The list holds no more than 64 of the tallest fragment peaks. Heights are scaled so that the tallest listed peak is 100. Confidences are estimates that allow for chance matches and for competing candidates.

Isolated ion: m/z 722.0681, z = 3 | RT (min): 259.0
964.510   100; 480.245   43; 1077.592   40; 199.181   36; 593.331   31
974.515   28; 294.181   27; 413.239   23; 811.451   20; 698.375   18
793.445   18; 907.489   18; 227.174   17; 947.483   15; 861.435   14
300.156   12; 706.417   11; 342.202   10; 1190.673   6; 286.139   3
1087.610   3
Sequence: ILDAIGDLYLLGNSLIGEFK (prob. 99%)
Precursor mass error: -0.1 ppm; Bonds covered: 14 of 19; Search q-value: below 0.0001; Protein: UDP-3-O-acyl-N-acetylglucosamine deacetylase (lpxC, Q88N71); Position in protein: 239-258; Organism: Pseudomonas putida; Precursor neutral mass: 2163.182 Da; Order not fixed by the main ion series: I5-D7, G17-E18, F19-K20
Labelled peaks:
199.181 a2
227.174 b2
286.139 IGD internal
294.181 y2
300.156 LDA internal
342.202 b3
413.239 b4
480.245 y4
593.331 y5
698.375 b7
706.417 y6
793.445 y7
811.451 b8
907.489 y8
947.483 y9-NH3
964.510 y9
974.515 b9
1077.592 y10
1087.610 b10
1190.673 y11

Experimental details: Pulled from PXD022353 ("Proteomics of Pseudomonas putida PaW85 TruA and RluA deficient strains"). This one is from Pseudomonas putida KT2440. Sample details: strain: PaW85 (KT2440 isogenic); material: whole cells; genotype: truA deletion; medium: M9 glucose + casamino acids; time: mid-log phase. Proteins were subjected to digestion with trypsin. The spectra were recorded on LTQ Orbitrap XL.